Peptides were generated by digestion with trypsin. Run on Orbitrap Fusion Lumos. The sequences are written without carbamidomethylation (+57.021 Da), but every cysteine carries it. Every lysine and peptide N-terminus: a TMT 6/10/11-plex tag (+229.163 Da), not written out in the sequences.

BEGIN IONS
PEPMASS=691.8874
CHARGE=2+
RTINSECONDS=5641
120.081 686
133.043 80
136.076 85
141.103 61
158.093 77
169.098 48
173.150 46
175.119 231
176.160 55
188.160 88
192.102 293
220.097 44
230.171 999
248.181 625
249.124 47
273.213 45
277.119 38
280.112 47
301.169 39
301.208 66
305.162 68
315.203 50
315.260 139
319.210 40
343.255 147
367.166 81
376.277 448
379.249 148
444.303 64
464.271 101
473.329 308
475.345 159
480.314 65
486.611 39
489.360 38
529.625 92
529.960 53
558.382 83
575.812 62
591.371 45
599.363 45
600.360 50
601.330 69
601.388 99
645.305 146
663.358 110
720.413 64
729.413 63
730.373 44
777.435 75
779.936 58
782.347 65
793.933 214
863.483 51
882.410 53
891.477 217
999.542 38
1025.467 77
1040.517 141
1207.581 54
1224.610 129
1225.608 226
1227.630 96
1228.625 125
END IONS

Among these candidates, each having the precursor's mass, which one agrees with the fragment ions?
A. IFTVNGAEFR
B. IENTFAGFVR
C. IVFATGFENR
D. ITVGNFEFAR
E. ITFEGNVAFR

E: ITFEGNVAFR. Matched b and y ions stand at 4 for A, 3 for B, 3 for C, 4 for D and 9 for E.

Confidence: 99%
What each peak is:
ion	m/z
imm(F)	120.081
y1-17	158.093
y1	175.119
cleaved tag	230.171
y2-17	305.162
a1	315.260
b1	343.255
b2	444.303
b3	591.371
y6	663.358
b4	720.413
b5	777.435
a6	863.483
b6	891.477
y9	1040.517